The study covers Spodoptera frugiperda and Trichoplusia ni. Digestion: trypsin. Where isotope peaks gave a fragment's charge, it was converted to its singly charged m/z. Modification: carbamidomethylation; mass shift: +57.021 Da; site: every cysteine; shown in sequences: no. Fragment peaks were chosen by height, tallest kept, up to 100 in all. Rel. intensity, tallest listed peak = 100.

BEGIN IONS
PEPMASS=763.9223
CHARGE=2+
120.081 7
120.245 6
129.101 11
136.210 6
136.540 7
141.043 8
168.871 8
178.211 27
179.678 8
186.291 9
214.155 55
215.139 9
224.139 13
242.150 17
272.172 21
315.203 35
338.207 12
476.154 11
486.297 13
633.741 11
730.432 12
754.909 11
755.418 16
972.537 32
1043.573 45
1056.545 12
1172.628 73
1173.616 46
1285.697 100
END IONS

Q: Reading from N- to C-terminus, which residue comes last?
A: Arginine, symbol R.

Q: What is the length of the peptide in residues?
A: Residue count: 13.

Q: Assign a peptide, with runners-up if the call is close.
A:
#1 QLIEANQMLTLPR	0.99

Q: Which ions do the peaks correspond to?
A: 214.155 = a2 | 215.139 = internal LT | 224.139 = b2-18 | 242.150 = b2 | 272.172 = y2 | 338.207 = b3-17 | 486.297 = y4 | 730.432 = y6 | 754.909 = p-18^2 | 755.418 = p-17^2 | 972.537 = y8 | 1043.573 = y9 | 1172.628 = y10 | 1285.697 = y11

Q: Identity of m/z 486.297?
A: m/z: 486.297 | Ion: y4 | Description: the last 4 residues (TLPR), charge 1+

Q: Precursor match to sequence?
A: theoretical_mz=763.9216; error=+0.9 ppm.